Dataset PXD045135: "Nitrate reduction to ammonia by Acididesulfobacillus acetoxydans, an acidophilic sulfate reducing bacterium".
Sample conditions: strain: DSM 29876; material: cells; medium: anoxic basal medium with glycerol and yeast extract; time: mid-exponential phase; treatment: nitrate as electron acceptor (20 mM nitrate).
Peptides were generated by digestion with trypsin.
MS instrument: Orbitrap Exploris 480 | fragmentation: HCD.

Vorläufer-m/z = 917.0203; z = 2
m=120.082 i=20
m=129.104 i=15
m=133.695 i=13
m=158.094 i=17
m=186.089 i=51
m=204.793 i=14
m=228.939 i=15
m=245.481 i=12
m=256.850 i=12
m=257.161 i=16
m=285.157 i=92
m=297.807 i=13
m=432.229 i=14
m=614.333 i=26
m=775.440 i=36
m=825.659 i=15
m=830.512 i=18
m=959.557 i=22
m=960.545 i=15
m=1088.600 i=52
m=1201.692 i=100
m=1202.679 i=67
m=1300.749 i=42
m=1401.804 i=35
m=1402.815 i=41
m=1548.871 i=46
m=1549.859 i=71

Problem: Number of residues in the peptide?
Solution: The peptide has 16 residues.

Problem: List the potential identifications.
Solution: NAVFTVIEETLAKLER (confidence 0.99)

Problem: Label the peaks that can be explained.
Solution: 830.512 = y7, 959.557 = y8, 1088.600 = y9, 1201.692 = y10, 1300.749 = y11, 1401.804 = y12, 1548.871 = y13, 186.089 = b2, 285.157 = b3, 432.229 = b4, 614.333 = b6-H2O, 158.094 = a2, 257.161 = a3, 120.082 = imm. F, 1402.815 = y12 isotope

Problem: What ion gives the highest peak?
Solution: Ion y10 is the peak at m/z 1201.692: the last 10 residues (IEETLAKLER), charge 1+.

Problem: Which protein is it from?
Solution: Bacterial DNA-binding protein (DEACI_0534, A0A8S0X396), residues 26 to 41.

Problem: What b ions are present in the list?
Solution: b2, b3 and b4.